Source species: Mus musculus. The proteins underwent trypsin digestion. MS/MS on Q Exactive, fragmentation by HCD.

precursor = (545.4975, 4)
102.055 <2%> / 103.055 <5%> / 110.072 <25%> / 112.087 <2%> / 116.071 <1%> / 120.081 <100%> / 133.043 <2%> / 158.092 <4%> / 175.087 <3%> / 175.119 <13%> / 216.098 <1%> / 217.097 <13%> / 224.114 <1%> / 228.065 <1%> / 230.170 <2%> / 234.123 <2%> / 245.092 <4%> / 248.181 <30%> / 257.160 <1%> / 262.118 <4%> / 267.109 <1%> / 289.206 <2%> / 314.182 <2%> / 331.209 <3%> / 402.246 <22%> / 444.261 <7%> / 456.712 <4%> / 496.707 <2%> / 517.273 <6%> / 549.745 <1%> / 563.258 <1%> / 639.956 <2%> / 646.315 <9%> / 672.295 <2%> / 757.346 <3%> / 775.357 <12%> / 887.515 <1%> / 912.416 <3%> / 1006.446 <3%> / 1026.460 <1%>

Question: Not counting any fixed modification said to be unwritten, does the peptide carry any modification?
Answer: Yes, this peptide carries a TMT 6/10/11-plex tag on the N-terminus and carbamidomethylation on C8.

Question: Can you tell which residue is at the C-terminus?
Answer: Arginine (R).

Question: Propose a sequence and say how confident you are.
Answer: {"(tmt)-FNTESQGC(cam)NHEEDAGVR": 0.99}

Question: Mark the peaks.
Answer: Imm-E (102.06); Imm-H (110.07); Imm-R-NH3 (112.09); Imm-F (120.08); Imm-C(cam) (133.04); y1-NH3 (158.09); y1 (175.12); internal NT (216.10); cleaved tag (230.17); y2-NH3 (257.16); internal HE (267.11); y3-NH3 (314.18); y3 (331.21); y4 (402.25); y8²⁺ (456.71); y5 (517.27); y6 (646.32); y7-H2O (757.35); y7 (775.36); y8 (912.42); y9 (1026.46)

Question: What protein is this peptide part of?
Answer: Lysyl oxidase homolog 2 (Loxl2, P58022), residues 410 to 426.

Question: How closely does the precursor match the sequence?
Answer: The theoretical value, m/z 545.4973, yields a relative error of +0.5 ppm.